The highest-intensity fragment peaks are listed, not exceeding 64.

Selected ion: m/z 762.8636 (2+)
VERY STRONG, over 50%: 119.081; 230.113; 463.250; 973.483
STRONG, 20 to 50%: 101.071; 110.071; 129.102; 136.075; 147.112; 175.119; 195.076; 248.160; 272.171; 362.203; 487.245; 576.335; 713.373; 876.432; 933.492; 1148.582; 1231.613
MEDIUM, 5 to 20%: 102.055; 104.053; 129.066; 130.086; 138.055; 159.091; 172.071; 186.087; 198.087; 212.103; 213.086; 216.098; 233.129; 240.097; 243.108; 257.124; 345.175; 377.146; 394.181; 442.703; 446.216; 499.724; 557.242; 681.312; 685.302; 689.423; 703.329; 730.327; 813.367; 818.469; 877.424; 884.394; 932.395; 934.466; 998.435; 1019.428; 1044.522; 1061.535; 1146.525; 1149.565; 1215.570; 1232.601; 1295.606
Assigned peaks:
101.071 imm Q
102.055 imm E
104.053 imm M
129.102 y1-H2O
130.086 y1-NH3
147.112 y1
212.103 b2-H2O
213.086 b2-NH3
230.113 b2
248.160 y2
345.175 y3-NH3
362.203 y3
377.146 b3
446.216 y4-NH3
463.250 y4
576.335 y5
689.423 y6
703.329 y12-H2O++
818.469 y7
933.492 y8
1044.522 y9-NH3
1061.535 y9
1148.582 y10
1231.613 y11-CH4SO
1295.606 y11
Interpretation: TQM(+15.99)SQDEIITNTK
ID confidence: 0.99
Molecular formula: C61H105N17O26S
Calculated mass: 1523.7137 Da
Error: -0.7 ppm
Backbone bonds with an ion: 11 of 12
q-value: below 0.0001
Source protein: Kinesin light chain (Klc, P46824)
Location: 2-14
Order not fixed by the main ion series: T1-Q2

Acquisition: organism=Drosophila melanogaster. The protease here was trypsin. Instrument and fragmentation method: Q Exactive, HCD.